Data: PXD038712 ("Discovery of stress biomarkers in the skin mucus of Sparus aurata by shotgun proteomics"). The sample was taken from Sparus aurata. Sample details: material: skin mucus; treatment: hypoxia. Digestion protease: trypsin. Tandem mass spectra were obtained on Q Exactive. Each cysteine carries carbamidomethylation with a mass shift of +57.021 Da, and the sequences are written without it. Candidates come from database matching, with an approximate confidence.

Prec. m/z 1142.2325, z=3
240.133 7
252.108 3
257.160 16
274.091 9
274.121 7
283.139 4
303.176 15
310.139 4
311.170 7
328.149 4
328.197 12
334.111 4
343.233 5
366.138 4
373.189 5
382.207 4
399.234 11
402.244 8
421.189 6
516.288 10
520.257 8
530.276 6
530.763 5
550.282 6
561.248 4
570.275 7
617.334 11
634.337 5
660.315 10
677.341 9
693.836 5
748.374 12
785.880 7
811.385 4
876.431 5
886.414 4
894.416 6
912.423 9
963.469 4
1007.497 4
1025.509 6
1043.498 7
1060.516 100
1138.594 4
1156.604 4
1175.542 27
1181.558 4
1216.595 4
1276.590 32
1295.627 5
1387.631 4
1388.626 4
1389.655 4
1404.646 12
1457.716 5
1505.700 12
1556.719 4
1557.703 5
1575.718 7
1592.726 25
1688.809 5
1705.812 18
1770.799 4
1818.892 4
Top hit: VR(+0.98)AAMFPETLETGTTILSTQTDPSQMTNVQR [probable, 90%]
Modifications: citrullination on R2
Backbone bonds with an ion: 20 of 30
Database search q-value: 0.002
Protein: Junction plakoglobin a (JUP, A0A671TTF4)
Protein positions: 72-102
Organism: Sparus aurata
Stretches of unproven order: V1-R2, P7-T15, Q30-R31
Peaks accounted for:
ion	m/z
y2	303.176
y3	402.244
y4	516.288
y5	617.334
y6	748.374
y7	876.431
y8	963.469
y9	1060.516
y9 2+	530.763
y10	1175.542
y11	1276.590
y12	1404.646
y13	1505.700
y14	1592.726
y15	1705.812
y16	1818.892
b2	257.160
b3	328.197
b4	399.234
b5	530.276
b6	677.341
y9-NH3	1043.498
b2-NH3	240.133
b3-NH3	311.170
b4-NH3	382.207
b6-NH3	660.315
b8-NH3	886.414
b10-H2O 2+	550.282
b13-H2O 2+	693.836
internal AAM	274.121
internal PET-H2O	310.139
internal PET	328.149
internal AAMF	421.189
internal PETLE	570.275